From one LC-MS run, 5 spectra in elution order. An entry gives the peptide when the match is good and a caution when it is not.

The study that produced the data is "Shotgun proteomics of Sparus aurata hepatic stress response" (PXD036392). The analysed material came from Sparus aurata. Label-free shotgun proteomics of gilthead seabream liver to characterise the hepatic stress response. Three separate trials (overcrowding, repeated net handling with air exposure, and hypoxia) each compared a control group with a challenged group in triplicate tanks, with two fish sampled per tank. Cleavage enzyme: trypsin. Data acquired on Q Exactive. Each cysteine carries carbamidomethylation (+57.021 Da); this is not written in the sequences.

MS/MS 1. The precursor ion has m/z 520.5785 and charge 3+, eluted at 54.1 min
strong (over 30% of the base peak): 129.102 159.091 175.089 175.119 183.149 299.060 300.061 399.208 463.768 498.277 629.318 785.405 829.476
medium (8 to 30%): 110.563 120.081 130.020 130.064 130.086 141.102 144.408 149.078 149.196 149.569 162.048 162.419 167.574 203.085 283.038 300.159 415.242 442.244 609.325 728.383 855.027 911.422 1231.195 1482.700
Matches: {"MAQSNGWGVMVSHR": "near certain, 99%"}
Explained peaks: 159.091 Imm-W, 175.089 a2, 175.119 y1, 203.085 b2, 399.208 y3, 498.277 y4, 629.318 y5, 728.383 y6, 785.405 y7

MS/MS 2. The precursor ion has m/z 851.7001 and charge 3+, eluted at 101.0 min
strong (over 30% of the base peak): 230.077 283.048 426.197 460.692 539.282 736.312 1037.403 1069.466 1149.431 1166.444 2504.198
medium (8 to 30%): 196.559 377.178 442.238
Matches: {"DNLTLWTSDNQVEGEDTEESRD": "toss-up, 60%", "something unlisted": "toss-up, 40%"}
Explained peaks: 230.077 b2, 377.178 y3, 426.197 b4-H2O, 539.282 b5-H2O, 736.312 y6, 1037.403 y9, 1166.444 y10

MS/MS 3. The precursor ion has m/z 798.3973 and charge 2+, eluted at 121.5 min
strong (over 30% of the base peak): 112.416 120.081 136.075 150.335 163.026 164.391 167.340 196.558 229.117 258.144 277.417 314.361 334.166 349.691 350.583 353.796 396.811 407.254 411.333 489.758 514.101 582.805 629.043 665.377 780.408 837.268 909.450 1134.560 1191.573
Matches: {"IGSFGPQEDVLFMR": "very likely, 90%"}
Explained peaks: 120.081 Imm-F, 258.144 b3, 665.377 y5, 780.408 y6, 909.450 y7, 1134.560 y9, 1191.573 y10

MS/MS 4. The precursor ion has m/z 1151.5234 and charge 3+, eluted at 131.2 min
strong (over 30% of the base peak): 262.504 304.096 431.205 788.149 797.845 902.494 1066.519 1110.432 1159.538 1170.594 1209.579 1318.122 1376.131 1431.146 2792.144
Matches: {"MGDASLQDSMVADGLTDAFHGYHMGITAENVAK": "toss-up, 60%", "something unlisted": "toss-up, 40%"}
Explained peaks: 304.096 b3, 902.494 y9, 1066.519 y20++, 1159.538 y22++, 1170.594 y11, 1318.122 y25++, 1431.146 y27-NH3++

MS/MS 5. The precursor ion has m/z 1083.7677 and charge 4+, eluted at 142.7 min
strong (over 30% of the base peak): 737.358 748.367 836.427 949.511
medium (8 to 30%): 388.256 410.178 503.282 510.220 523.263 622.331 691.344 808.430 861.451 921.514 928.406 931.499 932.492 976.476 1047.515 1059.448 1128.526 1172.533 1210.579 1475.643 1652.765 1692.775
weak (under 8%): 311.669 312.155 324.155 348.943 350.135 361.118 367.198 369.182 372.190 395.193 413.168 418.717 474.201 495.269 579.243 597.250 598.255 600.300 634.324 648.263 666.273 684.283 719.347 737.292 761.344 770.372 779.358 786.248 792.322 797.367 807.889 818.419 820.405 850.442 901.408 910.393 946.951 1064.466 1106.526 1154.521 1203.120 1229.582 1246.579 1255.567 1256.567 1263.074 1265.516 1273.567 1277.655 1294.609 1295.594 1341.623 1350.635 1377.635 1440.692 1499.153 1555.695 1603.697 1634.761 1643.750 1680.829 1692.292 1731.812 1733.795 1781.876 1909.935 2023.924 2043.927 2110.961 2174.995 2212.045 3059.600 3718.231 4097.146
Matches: {"HSNALVDVLPPEADSSIMMLTSDQKPDVMYADIGGMDIQK": "near certain, 99%"}
Explained peaks: 311.669 b6++, 312.155 int(PDV), 324.155 int(PPE), 350.135 int(YAD), 361.118 int(GGMD), 369.182 b7++, 372.190 int(DQK), 388.256 y3, 395.193 int(PPEA), 410.178 b4, 413.168 int(PEAD), 418.717 b8++, 495.269 a5, 503.282 y4, 510.220 int(PPEAD), 523.263 b5, 597.250 int(PPEADS), 622.331 b6, 634.324 y5, 691.344 y6, 719.347 b7-H2O, 737.358 b7, 748.367 y7, 807.889 b16-H2O++, 808.430 a8, 818.419 b8-H2O, 836.427 b8, 861.451 y8, 921.514 a9, 931.499 b9-H2O, 932.492 b9-NH3, 949.511 b9, 976.476 y9, 1047.515 y10, 1106.526 y20++, 1128.526 y31+++, 1210.579 y11, 1341.623 y12, 1350.635 y24++, 1440.692 y13, 1634.761 y15-H2O, 1643.750 y30++, 1652.765 y15, 1692.292 y31++, 2212.045 y20